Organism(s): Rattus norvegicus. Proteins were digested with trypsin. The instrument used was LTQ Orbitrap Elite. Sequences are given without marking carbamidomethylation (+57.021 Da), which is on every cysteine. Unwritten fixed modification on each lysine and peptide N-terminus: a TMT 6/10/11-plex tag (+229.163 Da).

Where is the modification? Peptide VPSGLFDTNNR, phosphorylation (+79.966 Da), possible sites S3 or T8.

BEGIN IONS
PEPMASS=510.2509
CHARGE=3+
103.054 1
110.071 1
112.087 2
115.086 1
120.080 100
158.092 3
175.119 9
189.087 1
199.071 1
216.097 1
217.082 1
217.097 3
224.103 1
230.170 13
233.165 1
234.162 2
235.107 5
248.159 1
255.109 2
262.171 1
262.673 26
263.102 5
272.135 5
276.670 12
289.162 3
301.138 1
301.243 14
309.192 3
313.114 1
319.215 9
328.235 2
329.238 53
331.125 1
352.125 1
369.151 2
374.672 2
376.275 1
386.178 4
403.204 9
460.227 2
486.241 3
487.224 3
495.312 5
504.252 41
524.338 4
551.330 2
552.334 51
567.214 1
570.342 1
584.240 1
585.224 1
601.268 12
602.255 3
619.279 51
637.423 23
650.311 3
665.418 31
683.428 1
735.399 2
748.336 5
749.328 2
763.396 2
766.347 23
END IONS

The modification is assigned to S3: VPS[Phospho]GLFDTNNR. The observation of y(5)+ at 619.279, b(4)+ at 650.311 and y(6)+ at 766.347 is consistent with S3 and inconsistent with T8.

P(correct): 0.99
Matched peaks:
mz,ion
175.119,y(1)+
289.162,y(2)+
403.204,y(3)+
504.252,y(4)+
619.279,y(5)+
766.347,y(6)+
329.238,b(1)+
650.311,b(4)+
763.396,b(5)+
158.092,y(1)-NH3+
272.135,y(2)-NH3+
386.178,y(3)-NH3+
486.241,y(4)-H2O+
487.224,y(4)-NH3+
601.268,y(5)-H2O+
602.255,y(5)-NH3+
301.138,y(5)-H2O++
748.336,y(6)-H2O+
374.672,y(6)-H2O++
495.312,b(3)-H3PO4+
552.334,b(4)-H3PO4+
665.418,b(5)-H3PO4+
301.243,a(1)+
735.399,a(5)+
189.087,int DT-CO
199.071,int DT-H2O
216.097,int TN
217.082,int DT
235.107,int FD-CO
263.102,int FD
313.114,int DTN-H2O
331.125,int DTN
112.087,imm. R-NH3
120.080,imm. F
230.170,intact tag